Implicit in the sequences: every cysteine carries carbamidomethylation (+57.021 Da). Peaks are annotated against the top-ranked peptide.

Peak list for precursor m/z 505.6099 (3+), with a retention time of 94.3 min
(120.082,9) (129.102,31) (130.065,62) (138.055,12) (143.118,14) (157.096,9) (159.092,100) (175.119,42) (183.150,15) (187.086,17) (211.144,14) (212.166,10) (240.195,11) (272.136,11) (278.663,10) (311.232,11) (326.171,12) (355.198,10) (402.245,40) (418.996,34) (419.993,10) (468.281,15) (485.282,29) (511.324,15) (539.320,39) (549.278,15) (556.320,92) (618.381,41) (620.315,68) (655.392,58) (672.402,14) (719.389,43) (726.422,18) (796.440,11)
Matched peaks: 175.119 = y1 | 402.245 = y3 | 549.278 = y4 | 620.315 = y5 | 719.389 = y6 | 211.144 = b2 | 355.198 = b4 | 468.281 = b5 | 539.320 = b6 | 796.440 = b8 | 272.136 = y2-NH3 | 485.282 = y4-CH4SO | 556.320 = y5-CH4SO | 655.392 = y6-CH4SO | 726.422 = y7-CH4SO | 183.150 = a2 | 511.324 = a6 | 159.092 = imm. W
Peptide candidates: {"PLSGLAWAVAM(ox)INR": "very strong, 99%"}
Modifications: oxidation on M11 | Calculated mass: 1513.8075 Da | Precursor mass error: +0.2 ppm | Explained intensity: 67% | Bonds covered: 9 of 13 | Source protein: Alpha-galactosidase A (GLA, P06280) | Species: Homo sapiens | Order taken from the database: P1-L2, S3-G4, W7-A8, I12-N13

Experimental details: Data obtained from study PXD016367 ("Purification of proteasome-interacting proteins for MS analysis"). The sample is from Homo sapiens. The sample: strain: HCT116; material: cells; genotype: PSMD6-EGFP-3xFLAG knock-in (homozygous); treatment: formaldehyde cross-linking 0.2%; extract: anti-FLAG pull-down, FLAG peptide elution. Cleavage enzyme: trypsin. MS2 spectra: HCD, acquired on Q Exactive.